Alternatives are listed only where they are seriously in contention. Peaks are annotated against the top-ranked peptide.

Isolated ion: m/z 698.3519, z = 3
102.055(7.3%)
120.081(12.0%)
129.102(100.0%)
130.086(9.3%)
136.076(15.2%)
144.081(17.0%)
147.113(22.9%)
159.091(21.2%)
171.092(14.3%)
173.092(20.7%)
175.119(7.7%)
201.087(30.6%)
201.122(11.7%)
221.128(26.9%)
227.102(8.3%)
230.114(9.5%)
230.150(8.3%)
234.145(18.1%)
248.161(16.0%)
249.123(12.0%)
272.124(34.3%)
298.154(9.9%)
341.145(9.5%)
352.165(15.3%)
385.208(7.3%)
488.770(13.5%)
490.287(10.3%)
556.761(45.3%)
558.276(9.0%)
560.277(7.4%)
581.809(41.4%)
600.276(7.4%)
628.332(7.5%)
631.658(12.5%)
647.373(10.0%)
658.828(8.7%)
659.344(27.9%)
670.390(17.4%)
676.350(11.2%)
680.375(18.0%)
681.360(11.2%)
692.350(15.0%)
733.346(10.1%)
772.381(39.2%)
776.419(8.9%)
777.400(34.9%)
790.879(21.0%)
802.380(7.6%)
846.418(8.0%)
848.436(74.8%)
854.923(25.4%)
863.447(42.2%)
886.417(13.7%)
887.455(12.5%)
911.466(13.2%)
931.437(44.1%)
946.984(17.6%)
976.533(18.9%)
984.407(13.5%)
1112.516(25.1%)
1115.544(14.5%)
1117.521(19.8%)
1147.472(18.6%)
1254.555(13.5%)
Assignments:
102.055	imm. E
129.102	y1-H2O
130.086	y1-NH3
147.113	y1
159.091	imm. W
173.092	a2
201.087	b2
230.150	y2-H2O
248.161	y2
272.124	b3
385.208	b4
488.770	y9²⁺
490.287	y4
581.809	y10²⁺
628.332	b6
631.658	y17³⁺
658.828	b12²⁺
676.350	y6
692.350	prec-H2O³⁺
777.400	y7
790.879	y14²⁺
802.380	b15²⁺
846.418	y15-NH3²⁺
848.436	y8
854.923	y15²⁺
911.466	y16²⁺
931.437	b9
946.984	y17²⁺
976.533	y9
1117.521	b10
Interpretation: AEALKDSTDWKATADELTK (confident)
PTMs: none | Error: +0.7 ppm | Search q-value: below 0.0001 | Stretches of unproven order: A1-E2, S7-D9, A14-D15, E16-L17

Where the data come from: The proteins were cleaved with trypsin. The instrument was Orbitrap Exploris 480, and the fragmentation method was HCD.